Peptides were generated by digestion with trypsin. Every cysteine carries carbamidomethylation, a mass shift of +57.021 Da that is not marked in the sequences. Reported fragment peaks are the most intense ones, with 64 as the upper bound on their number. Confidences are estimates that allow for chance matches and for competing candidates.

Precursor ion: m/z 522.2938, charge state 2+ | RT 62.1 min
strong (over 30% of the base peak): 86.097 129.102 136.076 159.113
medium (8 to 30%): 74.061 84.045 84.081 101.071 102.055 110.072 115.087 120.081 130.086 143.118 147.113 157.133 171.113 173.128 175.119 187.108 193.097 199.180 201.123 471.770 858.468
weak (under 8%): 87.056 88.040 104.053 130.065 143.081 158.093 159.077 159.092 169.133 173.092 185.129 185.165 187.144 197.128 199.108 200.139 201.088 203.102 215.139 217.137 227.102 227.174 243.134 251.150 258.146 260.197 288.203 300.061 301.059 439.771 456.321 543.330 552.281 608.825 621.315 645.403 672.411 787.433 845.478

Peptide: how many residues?
Residues: 9.

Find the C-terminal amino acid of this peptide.
Lysine (K)

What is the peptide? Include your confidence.
TPEM[Oxidation]LPVLK - 98%

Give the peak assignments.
{"74.06": "a1+", "84.05": "imm(E-H2O)", "84.08": "imm(K-NH3)", "86.10": "imm(L/I)", "102.06": "imm(E)", "104.05": "imm(M)", "129.10": "y1-H2O+", "130.09": "y1-NH3+", "147.11": "y1+", "171.11": "a2+", "199.11": "b2+", "260.20": "y2+", "439.77": "y8-CH4SO++", "456.32": "y4+", "471.77": "y8++", "845.48": "y7+"}

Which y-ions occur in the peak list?
y1, y2, y4, y7 and y8.